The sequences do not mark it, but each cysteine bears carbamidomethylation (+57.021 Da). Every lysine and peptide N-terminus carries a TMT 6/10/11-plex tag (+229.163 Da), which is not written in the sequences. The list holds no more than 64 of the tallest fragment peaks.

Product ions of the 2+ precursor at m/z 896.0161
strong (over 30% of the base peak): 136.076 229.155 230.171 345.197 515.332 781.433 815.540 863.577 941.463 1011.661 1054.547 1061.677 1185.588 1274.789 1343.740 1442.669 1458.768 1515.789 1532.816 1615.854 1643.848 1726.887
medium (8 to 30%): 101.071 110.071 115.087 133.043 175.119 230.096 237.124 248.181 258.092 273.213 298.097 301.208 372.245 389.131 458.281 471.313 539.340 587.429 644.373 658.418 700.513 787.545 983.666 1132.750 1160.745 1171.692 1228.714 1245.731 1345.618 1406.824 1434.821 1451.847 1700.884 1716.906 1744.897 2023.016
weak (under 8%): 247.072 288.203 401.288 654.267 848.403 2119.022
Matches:
  KIYPTVNCQPL, probability 0.99
Modifications: only the fixed ones
Precursor error: +0.6 ppm
Share of listed intensity explained: 26%
Species: Homo sapiens
Residues whose order the peaks leave open: P4-T5, P10-L11
Explained peaks: 229.155 (y2 +PL), 587.429 (b1 +K), 700.513 (b2 +I), 863.577 (b3 +Y), 1061.677 (b5 +PT), 1160.745 (b6 +V), 1274.789 (b7 +N), 1434.821 (b8 +C), 1132.750 (a6), 1406.824 (a8), 101.071 (imm(Q)), 133.043 (imm(C(cam))), 136.076 (imm(Y)), 230.171 (whole tag)

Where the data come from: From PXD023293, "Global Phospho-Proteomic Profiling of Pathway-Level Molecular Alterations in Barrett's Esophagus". The analysed material came from Homo sapiens. Recorded for this sample: material: esophageal biopsy; multiplexed: Barrett's esophagus, paired adjacent normal and non-Barrett's control biopsies. Protease for the digest: trypsin. The instrument in this experiment was Q Exactive HF-X. Processing: isotope clusters collapsed and converted to charge 1; other peaks left as measured.